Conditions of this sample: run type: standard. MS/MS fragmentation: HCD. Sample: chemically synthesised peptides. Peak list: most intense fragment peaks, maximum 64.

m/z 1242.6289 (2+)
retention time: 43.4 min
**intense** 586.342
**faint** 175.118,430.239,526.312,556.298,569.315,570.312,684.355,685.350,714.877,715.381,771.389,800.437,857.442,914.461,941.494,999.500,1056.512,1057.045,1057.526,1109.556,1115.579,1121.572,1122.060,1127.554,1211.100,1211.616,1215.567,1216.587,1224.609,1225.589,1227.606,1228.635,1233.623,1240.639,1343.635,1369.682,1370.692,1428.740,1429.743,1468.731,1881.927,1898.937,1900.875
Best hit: IEEALGASGLDALEVSEVDPRASR
Confidence: confident
Next best: none close
Modified residues: none; Elemental formula: C104H174N30O40; Calculated monoisotopic mass: 2483.2504 Da; Error: -2.9 ppm; Backbone bonds with an ion: 13 of 23; Observed mass: 2483.243 Da; Stretches of unproven order: I1-E2, A4-L5, G6-A7, G9-L10, V15-E17, V18-D19, P20-S23
Assignments:
175.12 y1
556.30 b5
569.32 y5-17
586.34 y5
684.36 b7
714.88 y13(2+)
715.38 y13(2+)+i
771.39 b8
800.44 y7
857.44 y16(2+)
941.49 b10
1056.51 b11
1057.05 y21(2+)
1109.56 b12-18
1115.58 y10
1121.57 y22(2+)
1127.55 b12
1227.61 y11-17
1233.62 prec-18(2+)
1240.64 b13
1369.68 b14
1370.69 b14+i
1428.74 y13
1429.74 y13+i
1898.94 b19